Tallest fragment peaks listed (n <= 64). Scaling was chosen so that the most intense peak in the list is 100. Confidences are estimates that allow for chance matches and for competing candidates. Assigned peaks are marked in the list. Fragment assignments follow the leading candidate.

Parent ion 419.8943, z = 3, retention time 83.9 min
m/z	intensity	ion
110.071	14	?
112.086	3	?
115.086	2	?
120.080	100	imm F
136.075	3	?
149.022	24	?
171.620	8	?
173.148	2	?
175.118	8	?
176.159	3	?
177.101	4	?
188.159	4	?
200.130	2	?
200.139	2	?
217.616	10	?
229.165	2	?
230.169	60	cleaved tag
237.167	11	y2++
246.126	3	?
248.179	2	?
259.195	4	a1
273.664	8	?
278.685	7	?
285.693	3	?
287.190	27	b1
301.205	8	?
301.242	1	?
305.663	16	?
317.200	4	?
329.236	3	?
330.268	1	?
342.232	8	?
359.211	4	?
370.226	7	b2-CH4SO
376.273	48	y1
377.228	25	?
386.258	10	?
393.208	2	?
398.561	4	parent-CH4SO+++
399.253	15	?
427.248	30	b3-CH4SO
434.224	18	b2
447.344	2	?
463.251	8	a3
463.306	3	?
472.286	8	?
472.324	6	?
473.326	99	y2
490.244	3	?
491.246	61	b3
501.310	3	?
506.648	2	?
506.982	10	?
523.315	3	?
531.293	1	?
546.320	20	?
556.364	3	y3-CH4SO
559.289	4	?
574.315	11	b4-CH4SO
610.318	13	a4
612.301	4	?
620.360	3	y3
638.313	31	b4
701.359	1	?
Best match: (tmt)-GM(ox)GFM(ox)PK(tmt)
Confidence: 99%
PTMs: a TMT 6/10/11-plex tag on the N-terminus, oxidation on M2, oxidation on M5 and a TMT 6/10/11-plex tag on K7
Elemental formula: C50[13C]8H94N10[15N]2O14S2
Error: -4.1 ppm
Backbone bonds with an ion: 6 of 6
Precursor neutral mass: 1256.661 Da
Residues the ladder does not order: none

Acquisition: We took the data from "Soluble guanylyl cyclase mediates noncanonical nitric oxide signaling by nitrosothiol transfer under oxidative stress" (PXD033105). Species in the dataset: Mus musculus and Rattus norvegicus. For digestion, trypsin was used. Analysis was carried out on Q Exactive HF.